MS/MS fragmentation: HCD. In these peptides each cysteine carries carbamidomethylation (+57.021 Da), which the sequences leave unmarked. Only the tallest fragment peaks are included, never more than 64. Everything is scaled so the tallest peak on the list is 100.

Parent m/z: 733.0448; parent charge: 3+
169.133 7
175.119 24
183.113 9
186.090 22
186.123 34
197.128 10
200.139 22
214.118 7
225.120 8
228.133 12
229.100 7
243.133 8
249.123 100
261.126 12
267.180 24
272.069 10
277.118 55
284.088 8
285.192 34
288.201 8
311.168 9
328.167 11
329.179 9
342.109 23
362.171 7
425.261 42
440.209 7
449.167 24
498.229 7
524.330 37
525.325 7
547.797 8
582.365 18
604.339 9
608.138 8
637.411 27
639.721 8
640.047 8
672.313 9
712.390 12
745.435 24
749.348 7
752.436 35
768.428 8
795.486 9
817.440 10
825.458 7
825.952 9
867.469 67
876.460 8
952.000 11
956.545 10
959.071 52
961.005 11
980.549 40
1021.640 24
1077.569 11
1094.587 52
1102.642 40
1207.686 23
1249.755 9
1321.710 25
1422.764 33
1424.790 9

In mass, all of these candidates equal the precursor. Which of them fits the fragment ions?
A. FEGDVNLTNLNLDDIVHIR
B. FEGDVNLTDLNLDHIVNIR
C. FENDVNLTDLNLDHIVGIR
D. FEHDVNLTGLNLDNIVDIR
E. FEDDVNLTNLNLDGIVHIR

The answer is FEGDVNLTNLNLDDIVHIR, option A.

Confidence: very high
Peak annotations: y(1) 175.12, internal-VN-CO 186.12, internal-NL-CO 200.14, internal-VN 214.12, internal-NL 228.13, a(2) 249.12, b(2) 277.12, y(2) 288.20, internal-NLT-H2O 311.17, internal-NLT 329.18, y(3) 425.26, b(4) 449.17, y(4) 524.33, y(9)^2 547.80, y(10)^2 604.34, y(5) 637.41, y(6) 752.44, y(13)^2 768.43, y(14)^2 825.46, y(14)^2+i 825.95, y(7) 867.47, y(17)-H2O^2 952.00, y(17)^2 961.01, y(8) 980.55, y(9)-NH3 1077.57, y(9) 1094.59, y(10) 1207.69, y(11) 1321.71, y(12) 1422.76